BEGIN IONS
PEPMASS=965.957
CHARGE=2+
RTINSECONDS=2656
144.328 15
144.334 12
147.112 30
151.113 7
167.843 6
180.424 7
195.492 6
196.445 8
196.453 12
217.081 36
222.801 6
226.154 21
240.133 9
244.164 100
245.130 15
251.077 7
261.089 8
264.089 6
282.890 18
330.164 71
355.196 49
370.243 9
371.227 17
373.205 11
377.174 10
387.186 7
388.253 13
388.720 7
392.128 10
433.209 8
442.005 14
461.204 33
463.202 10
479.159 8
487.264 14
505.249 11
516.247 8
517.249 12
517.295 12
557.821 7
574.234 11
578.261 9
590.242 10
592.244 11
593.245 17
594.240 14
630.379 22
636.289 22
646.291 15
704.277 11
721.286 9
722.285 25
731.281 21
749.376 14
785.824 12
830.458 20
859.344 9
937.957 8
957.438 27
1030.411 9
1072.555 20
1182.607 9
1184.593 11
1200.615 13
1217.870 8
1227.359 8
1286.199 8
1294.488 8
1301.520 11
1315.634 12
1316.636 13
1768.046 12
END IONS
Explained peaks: y1 +K 147.112, y3 +QL 388.253, y4 +E 517.295, y5 +L 630.379, y7 +AE 830.458, y10 +GNA 1072.555, y11 +Q 1200.615, y12 +D 1315.634, b3 +KEE 387.186, b6 +DND 731.281, b7 +Q 859.344, b9 +GN 1030.411, b12 +AAE 1301.520, y3-18 370.243, y3-17 371.227, y11-18 1182.607, b2-18 240.133, prec-17(2+) 957.438, y12 13C 1316.636
Best hit: KEEDNDQGNAAELEQLK (confidence 0.99)
Molecular formula: C78H127N23O34; Cleavages seen: 10 of 16; Neutral mass: 1929.899 Da; Residues whose order the peaks leave open: K1-E3, D4-N5, G8-N9, A11-E12, Q15-L16

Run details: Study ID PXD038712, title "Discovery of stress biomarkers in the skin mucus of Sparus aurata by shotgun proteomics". The analysed material came from Sparus aurata. Recorded for this sample: material: skin mucus; treatment: repeated net-handling. The protease here was trypsin. Instrument | Q Exactive.